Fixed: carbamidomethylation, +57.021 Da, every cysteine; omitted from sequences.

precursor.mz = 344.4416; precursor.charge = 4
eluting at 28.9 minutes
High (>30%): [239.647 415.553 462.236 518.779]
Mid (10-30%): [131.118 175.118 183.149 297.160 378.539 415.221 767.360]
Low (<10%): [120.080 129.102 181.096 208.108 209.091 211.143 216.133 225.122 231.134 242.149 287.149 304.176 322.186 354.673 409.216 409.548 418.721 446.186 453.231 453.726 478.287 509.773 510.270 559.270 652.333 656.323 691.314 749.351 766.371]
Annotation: y1 at 175.118, y3 at 478.287, y3++ at 239.647, y4++ at 297.160, y5++ at 354.673, y6++ at 418.721, y7++ at 462.236, y8++ at 518.779, y9+++ at 378.539, b2 at 242.149, y3-NH3++ at 231.134, y5-NH3 at 691.314, y7-H2O++ at 453.231, y7-NH3++ at 453.726, y8-H2O++ at 509.773, y8-NH3++ at 510.270, b2-NH3 at 225.122, internal PI-CO at 183.149, internal PI at 211.143, internal SK at 216.133, internal FR at 304.176, internal SKDD at 446.186, internal PISKDD at 656.323, imm. F at 120.080
Best candidate: IQPISKDDFRR, very strong, 99%
Mass error: -3.1 ppm
Explained intensity: 71%
Bonds covered: 8 of 10
Protein match: Acetyl-coenzyme A thioesterase (ACOT12, Q8WYK0)
Location: 303-313
Species: Homo sapiens
Neutral mass: 1373.737 Da

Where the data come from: The origin of the sample is Homo sapiens. Cleavage enzyme: trypsin. Ions fragmented via HCD.